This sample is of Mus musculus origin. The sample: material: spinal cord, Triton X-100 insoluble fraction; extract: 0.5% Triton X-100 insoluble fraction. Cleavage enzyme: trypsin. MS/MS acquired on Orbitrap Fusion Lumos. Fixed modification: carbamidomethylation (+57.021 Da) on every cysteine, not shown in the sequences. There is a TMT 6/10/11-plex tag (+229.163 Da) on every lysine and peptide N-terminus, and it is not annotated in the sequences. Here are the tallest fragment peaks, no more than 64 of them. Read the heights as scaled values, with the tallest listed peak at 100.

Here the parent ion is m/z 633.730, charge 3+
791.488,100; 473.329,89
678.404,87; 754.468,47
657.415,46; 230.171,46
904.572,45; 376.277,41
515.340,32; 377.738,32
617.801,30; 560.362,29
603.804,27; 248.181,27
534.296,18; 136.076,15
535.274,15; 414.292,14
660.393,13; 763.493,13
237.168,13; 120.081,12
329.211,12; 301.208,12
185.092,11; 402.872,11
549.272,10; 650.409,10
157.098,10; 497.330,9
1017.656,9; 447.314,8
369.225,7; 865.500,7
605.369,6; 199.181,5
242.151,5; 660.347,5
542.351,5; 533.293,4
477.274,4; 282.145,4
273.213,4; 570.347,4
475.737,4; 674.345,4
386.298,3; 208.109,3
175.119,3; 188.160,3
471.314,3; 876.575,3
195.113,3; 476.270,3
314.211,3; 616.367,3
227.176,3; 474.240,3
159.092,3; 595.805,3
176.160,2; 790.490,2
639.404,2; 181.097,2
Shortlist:
- ALTYLLLQPPSPK (confidence 0.99)
Monoisotopic mass: 1898.1647 Da
Share of listed intensity explained: 78%
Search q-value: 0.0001
Source protein: WD repeat-containing protein 7 (Wdr7, Q920I9)
Protein positions: 1177-1189
Protein's organism: Mus musculus
Residues whose order the peaks leave open: none
Fragment matches:
mz,ion
376.277,y1
473.329,y2
237.168,y2(2+)
560.362,y3
657.415,y4
329.211,y4(2+)
754.468,y5
377.738,y5(2+)
301.208,b1
414.292,b2
515.340,b3
678.404,b4
791.488,b5
904.572,b6
1017.656,b7
542.351,y3-H2O
639.404,y4-H2O
369.225,y5-NH3(2+)
865.500,y6-NH3
497.330,b3-H2O
660.393,b4-H2O
273.213,a1
386.298,a2
650.409,a4
763.493,a5
876.575,a6
157.098,PS-CO internal
185.092,PS internal
195.113,PP internal
199.181,LL-CO internal
227.176,LL internal
242.151,LQ internal
282.145,PPS internal
136.076,imm(Y)
230.171,whole tag